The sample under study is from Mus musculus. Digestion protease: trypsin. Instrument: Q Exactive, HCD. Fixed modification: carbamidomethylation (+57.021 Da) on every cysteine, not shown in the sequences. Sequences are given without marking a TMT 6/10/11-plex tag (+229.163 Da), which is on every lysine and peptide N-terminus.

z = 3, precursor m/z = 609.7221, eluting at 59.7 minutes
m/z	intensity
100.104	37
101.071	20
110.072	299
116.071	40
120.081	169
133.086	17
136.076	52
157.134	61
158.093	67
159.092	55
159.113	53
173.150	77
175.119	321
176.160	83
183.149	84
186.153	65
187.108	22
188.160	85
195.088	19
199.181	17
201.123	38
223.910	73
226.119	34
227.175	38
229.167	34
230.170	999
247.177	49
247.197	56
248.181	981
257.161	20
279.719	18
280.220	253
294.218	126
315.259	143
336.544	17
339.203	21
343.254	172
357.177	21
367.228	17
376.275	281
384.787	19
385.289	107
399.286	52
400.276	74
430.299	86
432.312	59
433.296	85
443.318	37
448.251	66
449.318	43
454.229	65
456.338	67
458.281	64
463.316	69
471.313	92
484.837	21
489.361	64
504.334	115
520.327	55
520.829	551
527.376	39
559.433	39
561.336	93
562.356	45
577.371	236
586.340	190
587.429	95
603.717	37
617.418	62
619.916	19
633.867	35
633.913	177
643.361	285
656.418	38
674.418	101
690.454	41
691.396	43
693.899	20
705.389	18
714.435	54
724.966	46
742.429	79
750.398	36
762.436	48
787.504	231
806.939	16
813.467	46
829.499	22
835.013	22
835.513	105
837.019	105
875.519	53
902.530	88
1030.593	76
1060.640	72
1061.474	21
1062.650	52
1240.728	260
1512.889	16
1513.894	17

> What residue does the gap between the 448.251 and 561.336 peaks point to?
The residue matching the gap of 113.085 is leucine or isoleucine (L/I), residue mass 113.084.

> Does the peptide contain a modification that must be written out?
Modifications to report: none.

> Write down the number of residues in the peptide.
12 residues in total.

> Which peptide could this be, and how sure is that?
KPIQDLLLSSVR
Confidence in the match: 0.99

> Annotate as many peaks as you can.
* 101.071 = imm. Q
* 158.093 = y1-NH3
* 175.119 = y1
* 230.170 = whole tag
* 257.161 = y2-NH3
* 294.218 = b1^2+
* 339.203 = internal-PIQ
* 357.177 = internal-IQD
* 399.286 = b3^2+
* 448.251 = y4
* 454.229 = internal-PIQD
* 463.316 = b4^2+
* 520.829 = b5^2+
* 559.433 = a1
* 561.336 = y5
* 577.371 = b6^2+
* 587.429 = b1
* 603.717 = p-H2O^3+
* 633.913 = b7^2+
* 674.418 = y6
* 690.454 = b8^2+
* 724.966 = b9-H2O^2+
* 787.504 = y7
* 902.530 = y8
* 1030.593 = y9
* 1240.728 = y11

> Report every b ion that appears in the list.
b1, b3, b4, b5, b6, b7 and b8.

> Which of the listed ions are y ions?
y1, y4, y5, y6, y7, y8, y9 and y11.

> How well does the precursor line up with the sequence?
The theoretical m/z is 609.7204, which gives an error of +2.7 ppm.

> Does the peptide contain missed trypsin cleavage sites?
No missed sites.